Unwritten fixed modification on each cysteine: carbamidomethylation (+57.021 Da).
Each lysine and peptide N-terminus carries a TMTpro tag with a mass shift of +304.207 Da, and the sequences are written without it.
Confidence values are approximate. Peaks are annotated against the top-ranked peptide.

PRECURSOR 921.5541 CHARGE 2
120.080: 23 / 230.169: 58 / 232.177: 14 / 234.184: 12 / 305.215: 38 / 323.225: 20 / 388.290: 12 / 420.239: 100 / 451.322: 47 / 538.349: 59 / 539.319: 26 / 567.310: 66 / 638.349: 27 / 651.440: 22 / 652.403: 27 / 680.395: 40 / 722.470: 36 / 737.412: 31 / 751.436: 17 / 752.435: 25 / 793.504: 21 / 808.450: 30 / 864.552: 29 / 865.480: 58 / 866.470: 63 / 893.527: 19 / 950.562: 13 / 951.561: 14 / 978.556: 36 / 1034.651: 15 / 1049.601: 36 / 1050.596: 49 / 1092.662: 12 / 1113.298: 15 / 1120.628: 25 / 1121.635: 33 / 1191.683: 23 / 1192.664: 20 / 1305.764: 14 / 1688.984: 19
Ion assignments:
420.239  b1
567.310  b2
538.349  y2
865.480  b6
451.322  y1
680.395  b3
305.215  whole tag
978.556  b7
1049.601  b8
722.470  y4
1121.635  b9 13C
808.450  b5
864.552  y6
652.403  a3
539.319  a2
1120.628  b9
120.080  immonium F
1191.683  b10
651.440  y3
793.504  y5
751.436  b4
1034.651  y8
951.561  a7 13C
950.562  a7
Candidates:
- DFLAGGIAAAISK [very strong]
Molecular formula: C72[13C]14H142N16[15N]4O23; Monoisotopic mass: 1841.0908 Da; Precursor mass error: +1.6 ppm; Matched intensity: 67%; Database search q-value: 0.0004; Source protein: ADP/ATP translocase 3 (SLC25A6, P12236); Residues: 11-23; Taxon: Homo sapiens; Precursor neutral mass: 1841.094 Da

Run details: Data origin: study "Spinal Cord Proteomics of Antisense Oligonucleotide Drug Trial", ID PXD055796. Organism of origin: Homo sapiens. Experimental condition: run type: fraction series; material: spinal cord tissue; extract: high-pH reversed-phase peptide fraction; fraction: 28. Proteolysis was carried out with trypsin. Recorded with HCD fragmentation (instrument: Orbitrap Astral).